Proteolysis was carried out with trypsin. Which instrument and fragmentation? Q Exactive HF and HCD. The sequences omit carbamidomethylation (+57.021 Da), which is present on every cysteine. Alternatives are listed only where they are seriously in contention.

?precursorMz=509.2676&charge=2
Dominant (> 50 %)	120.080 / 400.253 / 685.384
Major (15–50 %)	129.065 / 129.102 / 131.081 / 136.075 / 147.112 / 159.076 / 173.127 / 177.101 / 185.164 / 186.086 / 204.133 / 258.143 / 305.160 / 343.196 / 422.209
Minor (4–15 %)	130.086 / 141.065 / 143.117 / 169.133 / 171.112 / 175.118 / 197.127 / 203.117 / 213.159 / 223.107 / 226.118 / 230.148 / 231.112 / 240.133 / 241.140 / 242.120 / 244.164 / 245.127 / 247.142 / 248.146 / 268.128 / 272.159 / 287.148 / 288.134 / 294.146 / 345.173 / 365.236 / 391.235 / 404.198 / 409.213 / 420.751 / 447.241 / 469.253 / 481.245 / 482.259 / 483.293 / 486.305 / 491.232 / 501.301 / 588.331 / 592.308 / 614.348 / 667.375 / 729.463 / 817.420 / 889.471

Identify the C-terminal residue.
Lysine, K.

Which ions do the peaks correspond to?
ion	m/z
y_1 +K	147.112
y_2 +G	204.133
y_4 +PV	400.253
y_5 +T	501.301
y_6 +S	588.331
y_7 +P	685.384
y_7(2+)	343.196
y_9 +GF	889.471
b_2 +GA	129.065
b_3 +G	186.086
y_1-H2O	129.102
y_1-NH3	130.086
y_5-H2O	483.293
y_7-H2O	667.375
int(PSTPV)	482.259
immonium F	120.080

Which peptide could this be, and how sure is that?
GAGFPSTPVGK
Est. probability: 0.99

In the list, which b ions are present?
b2 and b3.

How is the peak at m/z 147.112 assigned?
m/z 147.112: y_1, the last residue (K), charge 1+.

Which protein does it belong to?
Protein LSM14 homolog B (Lsm14b, Q8CGC4), residues 143 to 153.

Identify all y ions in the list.
y1, y2, y4, y5, y6, y7 and y9.